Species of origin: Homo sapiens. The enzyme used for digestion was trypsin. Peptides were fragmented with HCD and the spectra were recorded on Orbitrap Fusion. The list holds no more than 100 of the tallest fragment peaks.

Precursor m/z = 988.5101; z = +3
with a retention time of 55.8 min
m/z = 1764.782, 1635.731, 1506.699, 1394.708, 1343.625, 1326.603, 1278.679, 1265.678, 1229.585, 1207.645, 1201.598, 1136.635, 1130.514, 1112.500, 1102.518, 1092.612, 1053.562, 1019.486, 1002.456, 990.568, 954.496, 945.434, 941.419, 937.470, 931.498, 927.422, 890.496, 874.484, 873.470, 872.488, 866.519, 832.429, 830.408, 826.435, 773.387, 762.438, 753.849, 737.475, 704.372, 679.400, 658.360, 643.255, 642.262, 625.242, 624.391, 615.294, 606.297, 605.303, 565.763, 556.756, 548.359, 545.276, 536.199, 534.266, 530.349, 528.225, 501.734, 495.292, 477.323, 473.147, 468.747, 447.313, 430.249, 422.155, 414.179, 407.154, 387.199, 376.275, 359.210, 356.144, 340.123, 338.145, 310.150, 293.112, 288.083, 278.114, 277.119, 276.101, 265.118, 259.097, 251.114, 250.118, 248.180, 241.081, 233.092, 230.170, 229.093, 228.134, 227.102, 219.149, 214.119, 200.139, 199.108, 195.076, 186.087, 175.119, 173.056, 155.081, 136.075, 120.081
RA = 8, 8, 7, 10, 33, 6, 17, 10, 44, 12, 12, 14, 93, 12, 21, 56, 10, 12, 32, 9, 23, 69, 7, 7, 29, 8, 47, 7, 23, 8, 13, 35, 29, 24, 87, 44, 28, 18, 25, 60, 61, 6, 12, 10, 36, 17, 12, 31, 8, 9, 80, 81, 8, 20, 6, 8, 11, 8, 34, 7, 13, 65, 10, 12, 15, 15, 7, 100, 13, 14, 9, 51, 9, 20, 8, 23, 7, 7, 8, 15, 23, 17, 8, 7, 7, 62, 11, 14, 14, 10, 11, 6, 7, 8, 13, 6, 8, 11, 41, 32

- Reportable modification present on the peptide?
  Yes, the peptide bears acetylation on the N-terminus and a TMT 6/10/11-plex tag on K25.

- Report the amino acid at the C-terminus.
  Lysine, written K.

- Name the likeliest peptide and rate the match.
  (+42.01)-AHSPVAVQVPGMQNNIADPEELFTK(+229.16) 0.99

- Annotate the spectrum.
  imm(F) (120.08) | cleaved tag (230.17) | b(2) (251.11) | a(3) (310.15) | b(3) (338.15) | int. PEE (356.14) | y(1) (376.28) | int. PGMQ (414.18) | y(2) (477.32) | int. PVAVQ (495.29) | int. PGMQN (528.23) | b(5) (534.27) | b(6) (605.30) | y(3) (624.39) | int. PGMQNN (642.26) | b(7) (704.37) | y(4) (737.48) | b(8) (832.43) | y(5) (866.52) | b(9) (931.50) | y(7) (1092.61) | y(8) (1207.65) | y(9) (1278.68)

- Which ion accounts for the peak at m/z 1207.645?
  The ion y(8) accounts for m/z 1207.645: the last 8 residues (DPEELFTK), charge 1+.

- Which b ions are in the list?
  b2, b3, b5, b6, b7, b8 and b9.

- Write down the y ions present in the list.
  y1, y2, y3, y4, y5, y7, y8 and y9.